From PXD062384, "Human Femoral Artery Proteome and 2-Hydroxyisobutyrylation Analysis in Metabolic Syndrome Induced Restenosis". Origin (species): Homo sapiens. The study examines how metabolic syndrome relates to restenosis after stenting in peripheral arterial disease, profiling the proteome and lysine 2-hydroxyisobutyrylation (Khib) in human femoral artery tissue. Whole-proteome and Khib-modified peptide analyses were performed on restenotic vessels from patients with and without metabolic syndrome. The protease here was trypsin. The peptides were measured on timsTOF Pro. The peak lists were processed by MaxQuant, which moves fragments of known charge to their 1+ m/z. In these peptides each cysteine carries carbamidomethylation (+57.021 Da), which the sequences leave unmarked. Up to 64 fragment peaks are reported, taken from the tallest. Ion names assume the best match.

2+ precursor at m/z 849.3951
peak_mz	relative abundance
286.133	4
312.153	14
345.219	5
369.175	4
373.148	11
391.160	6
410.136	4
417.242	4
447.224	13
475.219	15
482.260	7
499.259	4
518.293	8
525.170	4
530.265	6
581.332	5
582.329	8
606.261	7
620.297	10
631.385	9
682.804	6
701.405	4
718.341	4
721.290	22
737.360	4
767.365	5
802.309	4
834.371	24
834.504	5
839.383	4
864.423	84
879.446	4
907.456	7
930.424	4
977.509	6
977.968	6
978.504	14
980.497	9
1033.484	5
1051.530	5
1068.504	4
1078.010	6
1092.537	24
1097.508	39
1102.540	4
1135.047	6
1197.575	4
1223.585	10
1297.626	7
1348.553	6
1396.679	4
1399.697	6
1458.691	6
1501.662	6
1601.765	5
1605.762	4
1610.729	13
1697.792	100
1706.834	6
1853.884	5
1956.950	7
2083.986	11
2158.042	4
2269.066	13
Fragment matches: precursor 1697.792, y_8 864.423, y_10 1092.537, b_7 834.371, b_6 721.290, b_4 475.219, b_3 312.153, a_4 447.224, y_6 620.297, y_11 1223.585, b_5 606.261, y_13 1501.662, y_9 977.509, y_7 767.365, int(DYM) 410.136
Shortlist:
  PVDYMDLPFSSSPSR 99%
Elemental formula: C75H112N18O25S
Error: -0.6 ppm
Matched intensity: 51%
Source protein: Sorbin and SH3 domain-containing protein 1 (SORBS1, Q9BX66)
Residues: 934-948
Neutral mass: 1696.776 Da
Peptide ends: one end was not made by the enzyme
Stretches of unproven order: P1-V2, S10-R15